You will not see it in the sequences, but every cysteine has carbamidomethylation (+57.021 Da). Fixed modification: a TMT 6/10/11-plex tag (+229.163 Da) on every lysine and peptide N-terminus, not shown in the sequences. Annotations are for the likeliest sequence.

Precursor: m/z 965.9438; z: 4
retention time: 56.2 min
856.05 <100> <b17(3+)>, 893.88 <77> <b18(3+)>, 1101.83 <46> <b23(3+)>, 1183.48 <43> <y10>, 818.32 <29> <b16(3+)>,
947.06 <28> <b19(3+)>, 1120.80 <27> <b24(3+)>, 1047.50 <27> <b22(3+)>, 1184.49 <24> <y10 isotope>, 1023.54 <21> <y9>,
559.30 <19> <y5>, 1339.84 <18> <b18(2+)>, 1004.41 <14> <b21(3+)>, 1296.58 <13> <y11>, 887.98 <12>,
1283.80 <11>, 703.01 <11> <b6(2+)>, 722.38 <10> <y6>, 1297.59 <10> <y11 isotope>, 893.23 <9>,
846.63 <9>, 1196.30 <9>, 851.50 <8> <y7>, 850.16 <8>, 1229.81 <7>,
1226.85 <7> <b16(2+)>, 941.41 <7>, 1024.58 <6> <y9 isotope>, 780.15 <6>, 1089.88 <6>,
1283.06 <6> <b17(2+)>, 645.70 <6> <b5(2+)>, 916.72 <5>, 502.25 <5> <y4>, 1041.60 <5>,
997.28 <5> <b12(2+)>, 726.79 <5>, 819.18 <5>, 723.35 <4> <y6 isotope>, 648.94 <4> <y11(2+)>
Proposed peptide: KDKDDDGGEDDDANCNLICGDEYGPETR 99%
PTMs: only the fixed ones | Formula: C148[13C]12H249N40[15N]3O63S2 | Error: +2.7 ppm | Bonds covered: 11 of 27 | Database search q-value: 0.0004 | Protein: ATP-dependent RNA helicase A (DHX9, Q08211) | Residues: 594-621 | Species: Homo sapiens | Neutral mass: 3859.746 Da

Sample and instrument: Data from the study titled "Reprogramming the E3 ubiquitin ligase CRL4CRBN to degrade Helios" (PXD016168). Source species: Homo sapiens. Sample conditions: run type: fraction series; strain: Jurkat; material: cells; health: T-cell acute lymphoblastic leukemia cell line; time: 4 hours; tmt channels: vehicle (DMSO) x3, ALV1 1 µM, ALV2 1 µM; fraction: 23. Protease: trypsin. Spectra from Orbitrap Fusion Lumos, fragmentation method CID. Fragment masses are of low resolution, good to about 0.5 m/z.